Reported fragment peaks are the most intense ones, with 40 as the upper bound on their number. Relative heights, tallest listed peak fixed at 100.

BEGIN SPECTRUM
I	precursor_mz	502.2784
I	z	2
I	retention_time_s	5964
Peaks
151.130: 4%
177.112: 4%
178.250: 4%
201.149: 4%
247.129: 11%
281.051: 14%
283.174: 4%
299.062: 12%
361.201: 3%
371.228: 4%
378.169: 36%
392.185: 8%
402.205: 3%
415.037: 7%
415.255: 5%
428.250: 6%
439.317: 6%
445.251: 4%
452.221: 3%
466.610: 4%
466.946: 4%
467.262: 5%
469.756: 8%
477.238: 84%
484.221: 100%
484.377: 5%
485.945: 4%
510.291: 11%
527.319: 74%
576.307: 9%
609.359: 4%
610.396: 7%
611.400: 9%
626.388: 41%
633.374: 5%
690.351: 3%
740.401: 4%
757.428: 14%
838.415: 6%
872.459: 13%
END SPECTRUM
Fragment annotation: y(2) 247.129; y(3) 378.169; y(4) 477.238; y(5) 576.307; y(6) 690.351; b(4) 428.250; b(5) 527.319; b(6) 626.388; b(7) 757.428; b(8) 872.459; b(5)-NH3 510.291; b(6)-NH3 609.359; b(7)-NH3 740.401
Assignment: SLLNVVMDL, probability 0.99
Share of listed intensity explained: 56%; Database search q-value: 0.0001; Source protein: Chromodomain-helicase-DNA-binding protein 4 (CHD4, Q14839); Organism: Homo sapiens

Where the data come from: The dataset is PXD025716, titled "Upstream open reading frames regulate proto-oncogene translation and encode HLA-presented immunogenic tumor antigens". Source organism: Homo sapiens. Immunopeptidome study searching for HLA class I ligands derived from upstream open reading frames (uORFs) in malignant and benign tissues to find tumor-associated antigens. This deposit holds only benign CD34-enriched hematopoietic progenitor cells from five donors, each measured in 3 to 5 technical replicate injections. Sample details: material: CD34-enriched hematopoietic progenitor cells from mobilized blood; clinical group: benign (no hematological malignancy); extract: HLA class I peptides (W6/32 immunoaffinity); method: nano-LC-MS/MS, Orbitrap Fusion Lumos, CID, positive. Undigested sample; no protease applied. Fragmentation was done with CID.